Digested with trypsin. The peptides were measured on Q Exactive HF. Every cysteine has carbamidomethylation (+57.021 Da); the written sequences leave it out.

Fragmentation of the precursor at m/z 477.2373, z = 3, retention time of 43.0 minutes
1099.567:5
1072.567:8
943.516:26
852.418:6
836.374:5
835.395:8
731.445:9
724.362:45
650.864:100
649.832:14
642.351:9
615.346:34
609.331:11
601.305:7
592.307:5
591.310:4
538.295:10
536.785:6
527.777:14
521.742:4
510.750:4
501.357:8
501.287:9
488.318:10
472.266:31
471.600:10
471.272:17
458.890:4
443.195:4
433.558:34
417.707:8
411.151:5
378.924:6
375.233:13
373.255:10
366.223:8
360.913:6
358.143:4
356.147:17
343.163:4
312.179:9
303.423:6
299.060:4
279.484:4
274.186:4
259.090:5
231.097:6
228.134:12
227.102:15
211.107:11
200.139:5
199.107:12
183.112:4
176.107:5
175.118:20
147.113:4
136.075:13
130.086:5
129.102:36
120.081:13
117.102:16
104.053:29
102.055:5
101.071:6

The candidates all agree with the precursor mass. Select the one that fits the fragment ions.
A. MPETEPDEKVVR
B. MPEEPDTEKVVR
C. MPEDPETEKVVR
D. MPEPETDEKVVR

B
Looking at matched b and y ions, we get 9 for A, 13 for B, 11 for C and 9 for D.

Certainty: secure, 99%
Peak labels: 175.118 y1, 274.186 y2, 373.255 y3, 501.357 y4, 731.445 y6, 366.223 y6^2+, 943.516 y8, 472.266 y8^2+, 1072.567 y9, 536.785 y9^2+, 601.305 y10^2+, 649.832 y11^2+, 433.558 y11^3+, 358.143 b3, 527.777 y9-H2O^2+, 592.307 y10-H2O^2+, 356.147 int PEE, 102.055 immonium E, 104.053 immonium M
Apparently also in the isolation window: VQDAYSLR, charge 2, m/z 476.25; its peaks: 228.134 b2, 343.163 b3, 375.233 y3, 538.295 y4, 609.331 y5, 724.362 y6, 852.418 y7